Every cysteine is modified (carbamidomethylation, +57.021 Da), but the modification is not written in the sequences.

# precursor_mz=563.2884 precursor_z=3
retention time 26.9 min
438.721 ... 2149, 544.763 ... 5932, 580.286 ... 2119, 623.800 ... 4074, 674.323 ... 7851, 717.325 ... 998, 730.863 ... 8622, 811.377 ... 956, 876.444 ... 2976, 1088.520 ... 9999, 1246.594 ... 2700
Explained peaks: y8+ at 876.444, y8++ at 438.721, y10+ at 1088.520, y10++ at 544.763, y11++ at 580.286, y12+ at 1246.594, y12++ at 623.800, y13++ at 674.323, y14++ at 730.863
Top hit: NILTSAPDGNREAAMK, 90%
Modified residues: none
Chemical formula: C69H118N22O25S
Error: +4.4 ppm
Explained intensity: 96%
Bonds covered: 6 of 15
Observed mass: 1686.843 Da

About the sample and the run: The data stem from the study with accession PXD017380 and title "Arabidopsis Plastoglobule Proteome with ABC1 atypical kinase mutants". Organism of origin: Arabidopsis thaliana. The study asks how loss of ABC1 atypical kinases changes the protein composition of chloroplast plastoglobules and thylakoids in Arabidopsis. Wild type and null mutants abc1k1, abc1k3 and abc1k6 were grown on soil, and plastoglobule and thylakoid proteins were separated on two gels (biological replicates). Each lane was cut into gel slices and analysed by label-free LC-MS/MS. Recorded for this sample: strain: Col-0; time: 2.5 weeks growth; medium: soil, 16 hour photoperiod. Protein digestion was performed with trypsin. MS instrument: Q Exactive.